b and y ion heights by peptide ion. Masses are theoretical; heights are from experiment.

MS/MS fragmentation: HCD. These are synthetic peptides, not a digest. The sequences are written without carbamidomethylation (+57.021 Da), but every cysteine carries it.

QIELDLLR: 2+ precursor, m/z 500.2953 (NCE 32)
175.119 <25> [y1]
242.150 <6> [b2]
258.661 <1> [y4 2+]
288.203 <22> [y2]
315.203 <2> [y5 2+]
371.193 <2> [b3]
401.287 <48> [y3]
516.314 <69> [y4]
629.398 <55> [y5]
758.441 <100> [y6]
871.525 <8> [y7]

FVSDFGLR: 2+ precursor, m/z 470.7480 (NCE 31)
175.119 <4> [y1]
247.144 <11> [b2]
288.203 <1> [y2]
334.176 <1> [b3]
345.224 <4> [y3]
449.203 <1> [b4]
492.293 <36> [y4]
607.320 <7> [y5]
694.352 <100> [y6]
793.420 <12> [y7]

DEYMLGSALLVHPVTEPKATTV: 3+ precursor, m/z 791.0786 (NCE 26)
110.071 <3> [immonium H]
118.086 <8> [y1]
219.134 <32> [y2]
245.077 <34> [b2]
408.140 <53> [b3]
539.181 <19> [b4]
590.322 <12> [y11 2+]
616.366 <8> [y6]
696.398 <7> [y13 2+]
752.940 <10> [y14 2+]
788.459 <9> [y15 2+]
831.975 <15> [y16 2+]
860.486 <100> [y17 2+]
917.028 <59> [y18 2+]
982.548 <30> [y19 2+]
1042.578 <20> [y10]
1064.080 <13> [y20 2+]
1127.575 <8> [b21 2+]
1179.637 <6> [y11]

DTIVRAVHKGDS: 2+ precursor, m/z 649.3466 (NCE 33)
106.050 <1> [y1]
217.082 <6> [b2]
221.077 <1> [y2]
330.166 <5> [b3]
406.193 <46> [y4]
429.234 <1> [b4]
435.233 <1> [y8 2+]
446.754 <8> [b8 2+]
484.767 <3> [y9 2+]
510.801 <100> [b9 2+]
539.312 <36> [b10 2+]
541.309 <4> [y10 2+]
543.252 <18> [y5]
585.336 <6> [b5]
591.833 <19> [y11 2+]
596.825 <52> [b11 2+]
642.321 <2> [y6]
656.373 <7> [b6]
713.358 <3> [y7]
755.441 <32> [b7]
869.459 <4> [y8]
892.500 <54> [b8]
968.527 <6> [y9]
1020.595 <2> [b9]
1081.611 <2> [y10]

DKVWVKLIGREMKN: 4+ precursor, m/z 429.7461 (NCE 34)
133.061 <100> [y1]
244.129 <45> [b2]
261.156 <15> [y2]
265.142 <4> [b4 2+]
320.848 <3> [y8 3+]
343.198 <43> [b3]
363.546 <8> [y9 3+]
367.684 <22> [y6 2+]
392.196 <3> [y3]
396.569 <2> [y10 3+]
399.249 <5> [b10 3+]
424.226 <69> [y7 2+]
435.266 <5> [b7 2+]
442.263 <18> [b11 3+]
458.596 <28> [y11 3+]
480.768 <76> [y8 2+]
485.943 <25> [b12 3+]
491.618 <44> [y12 3+]
528.641 <15> [b13 3+]
529.277 <41> [b4]
534.317 <7> [y13 3+]
544.816 <57> [y9 2+]
594.350 <30> [y10 2+]
628.345 <19> [b5]
662.890 <3> [b11 2+]
687.390 <13> [y11 2+]
728.411 <3> [b12 2+]
734.361 <30> [y6]
736.924 <3> [y12 2+]
756.440 <3> [b6]
847.445 <23> [y7]
869.524 <2> [b7]
960.530 <14> [y8]
1088.625 <2> [y9]

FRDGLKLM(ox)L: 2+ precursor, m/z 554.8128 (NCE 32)
132.102 <7> [y1]
279.137 <49> [y2]
304.177 <32> [b2]
359.206 <11> [b6 2+]
392.221 <13> [y3]
415.748 <54> [b7 2+]
419.204 <100> [b3]
481.279 <4> [y8 2+]
489.266 <31> [b8 2+]
520.316 <13> [y4]
589.309 <31> [b5]
690.422 <40> [y6]
717.404 <78> [b6]
805.449 <15> [y7]
830.488 <50> [b7]

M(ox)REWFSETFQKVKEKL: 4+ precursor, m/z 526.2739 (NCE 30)
132.102 <8> [y1]
260.197 <9> [y2]
304.144 <1> [b2]
308.705 <1> [y5 2+]
310.136 <12> [b4 2+]
372.753 <1> [y6 2+]
374.229 <3> [y9 3+]
383.671 <6> [b5 2+]
389.239 <4> [y3]
417.243 <1> [y10 3+]
427.187 <6> [b6 2+]
433.186 <11> [b3]
436.782 <3> [y7 2+]
446.254 <12> [y11 3+]
495.277 <10> [y12 3+]
510.316 <16> [y8 2+]
560.840 <49> [y9 2+]
619.266 <58> [b4]
625.361 <31> [y10 2+]
652.351 <3> [y15 3+]
657.665 <3> [b15 3+]
668.877 <100> [y11 2+]
742.411 <13> [y12 2+]
744.498 <6> [y6]
766.334 <16> [b5]
853.366 <3> [b6]
872.556 <3> [y7]
982.409 <2> [b7]
1019.625 <2> [y8]
1120.672 <1> [y9]